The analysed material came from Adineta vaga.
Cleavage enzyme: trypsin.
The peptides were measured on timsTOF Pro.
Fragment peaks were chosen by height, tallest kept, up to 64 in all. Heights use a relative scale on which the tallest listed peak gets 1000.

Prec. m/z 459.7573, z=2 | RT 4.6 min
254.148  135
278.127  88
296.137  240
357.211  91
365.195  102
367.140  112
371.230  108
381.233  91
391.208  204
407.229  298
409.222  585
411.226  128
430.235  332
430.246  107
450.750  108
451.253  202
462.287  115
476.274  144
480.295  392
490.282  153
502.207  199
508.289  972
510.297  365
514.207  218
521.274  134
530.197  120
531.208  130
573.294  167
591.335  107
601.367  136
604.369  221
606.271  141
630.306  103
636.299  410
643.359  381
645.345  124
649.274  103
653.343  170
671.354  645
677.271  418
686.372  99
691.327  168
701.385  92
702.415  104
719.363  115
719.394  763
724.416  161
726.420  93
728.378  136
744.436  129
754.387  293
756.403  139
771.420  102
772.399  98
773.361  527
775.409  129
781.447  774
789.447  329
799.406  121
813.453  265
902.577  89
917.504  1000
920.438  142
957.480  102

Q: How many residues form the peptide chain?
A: A total of 8 residues.

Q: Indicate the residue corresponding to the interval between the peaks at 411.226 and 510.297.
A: The gap amounts to 99.071; the matching residue is valine (V) at residue mass 99.068.

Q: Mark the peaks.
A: 508.289 is b5; 781.447 is y7; 671.354 is b6; 409.222 is b4; 480.295 is a5; 643.359 is a6; 510.297 is y4; 754.387 is b7-H2O; 296.137 is b3; 391.208 is b4-H2O; 653.343 is b6-H2O; 490.282 is b5-H2O; 411.226 is y3; 371.230 is int GTIV; 450.750 is prec-H2O^2; 772.399 is b7; 278.127 is b3-H2O

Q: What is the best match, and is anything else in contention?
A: HGTIVYTK (very high, 99%)
Probable second peptide in the scan: FHDNYPK, charge 2, m/z 460.72; its peaks: 407.229 is y3; 514.207 is b4; 521.274 is y4; 636.299 is y5; 677.271 is b5; 773.361 is y6